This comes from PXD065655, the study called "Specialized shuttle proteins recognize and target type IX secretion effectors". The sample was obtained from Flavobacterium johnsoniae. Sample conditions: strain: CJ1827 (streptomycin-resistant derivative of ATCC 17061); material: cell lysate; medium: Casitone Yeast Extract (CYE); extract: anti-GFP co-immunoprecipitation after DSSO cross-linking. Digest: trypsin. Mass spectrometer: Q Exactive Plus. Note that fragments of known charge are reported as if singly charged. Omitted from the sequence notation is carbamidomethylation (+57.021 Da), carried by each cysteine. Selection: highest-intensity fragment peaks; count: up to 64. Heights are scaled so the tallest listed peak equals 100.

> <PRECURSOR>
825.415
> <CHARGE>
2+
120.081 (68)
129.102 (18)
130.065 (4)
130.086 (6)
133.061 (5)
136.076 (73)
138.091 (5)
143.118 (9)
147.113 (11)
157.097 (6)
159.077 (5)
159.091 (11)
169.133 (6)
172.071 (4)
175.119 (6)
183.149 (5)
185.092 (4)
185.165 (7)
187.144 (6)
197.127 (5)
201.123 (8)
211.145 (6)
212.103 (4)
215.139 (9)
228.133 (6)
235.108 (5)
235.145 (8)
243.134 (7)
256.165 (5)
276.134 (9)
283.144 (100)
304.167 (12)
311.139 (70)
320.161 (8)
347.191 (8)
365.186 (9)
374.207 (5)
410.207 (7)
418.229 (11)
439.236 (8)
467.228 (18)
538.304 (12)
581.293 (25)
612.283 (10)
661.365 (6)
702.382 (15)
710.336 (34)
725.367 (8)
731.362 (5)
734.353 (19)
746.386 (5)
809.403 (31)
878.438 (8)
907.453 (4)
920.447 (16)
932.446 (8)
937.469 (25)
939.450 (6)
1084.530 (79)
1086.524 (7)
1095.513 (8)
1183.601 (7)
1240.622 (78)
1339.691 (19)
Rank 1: FYVGVFQVEYAAEK
Confidence: 99%
Modified residues: none
Elemental formula: C80H112N16O22
Monoisotopic mass: 1648.8137 Da
Intensity explained: 73%
Organism: Flavobacterium johnsoniae
Observed mass: 1648.815 Da
Interpreted peaks: {"y1 +K": 147.11, "y3 +AE": 347.19, "y4 +A": 418.23, "y5 +Y": 581.29, "y6 +E": 710.34, "y7 +V": 809.40, "y8 +Q": 937.47, "y9 +F": 1084.53, "y10 +V": 1183.60, "y11 +G": 1240.62, "y12 +V": 1339.69, "b2 +FY": 311.14, "b3 +V": 410.21, "b4 +G": 467.23, "y1-H2O": 129.10, "y1-NH3": 130.09, "a2": 283.14, "a4": 439.24, "int(VG)": 157.10, "int(QV)": 228.13, "int(YA)": 235.11, "int(VGV)": 256.17, "int(FQ)": 276.13, "int(GVF)": 304.17, "int(YVG)": 320.16, "immonium F": 120.08, "immonium Y": 136.08}